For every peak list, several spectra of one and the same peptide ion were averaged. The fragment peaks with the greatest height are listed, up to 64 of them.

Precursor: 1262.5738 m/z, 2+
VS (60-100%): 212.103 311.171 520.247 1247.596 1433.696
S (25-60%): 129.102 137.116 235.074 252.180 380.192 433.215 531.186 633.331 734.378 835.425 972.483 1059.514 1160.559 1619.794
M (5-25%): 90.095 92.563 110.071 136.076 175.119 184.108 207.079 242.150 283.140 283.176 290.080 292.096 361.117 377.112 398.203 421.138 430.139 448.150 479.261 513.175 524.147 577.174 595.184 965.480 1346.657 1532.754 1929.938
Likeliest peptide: M[Oxidation]SGECAPNVSVSVSTSHTTISGGGSR
Estimated confidence: confident, 99%
PTMs: oxidation on M1
Molecular formula: C99H166N32O41S2
Matched intensity: 79%
Cleavages seen: 19 of 25
Assignments: H immonium at 110.07 | y1 at 175.12 | int(PN-CO) at 184.11 | a2 at 207.08 | int(PN) at 212.10 | b2 at 235.07 | int(APN) at 283.14 | int(GEC) at 290.08 | b3 at 292.10 | int(PNV) at 311.17 | int(GECA) at 361.12 | int(SGEC) at 377.11 | int(PNVS) at 398.20 | b4 at 421.14 | y5 at 433.22 | y6 at 520.25 | b5 at 524.15 | b6-CH4SO at 531.19 | b6-H2O at 577.17 | b6 at 595.18 | y7 at 633.33 | y8 at 734.38 | y9 at 835.43 | y20^2 at 965.48 | y10 at 972.48 | y11 at 1059.51 | y12 at 1160.56 | y13 at 1247.60 | y14 at 1346.66 | y15 at 1433.70 | y16 at 1532.75 | y17 at 1619.79

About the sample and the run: Organism(s): Escherichia coli. Fragmentation technique: HCD.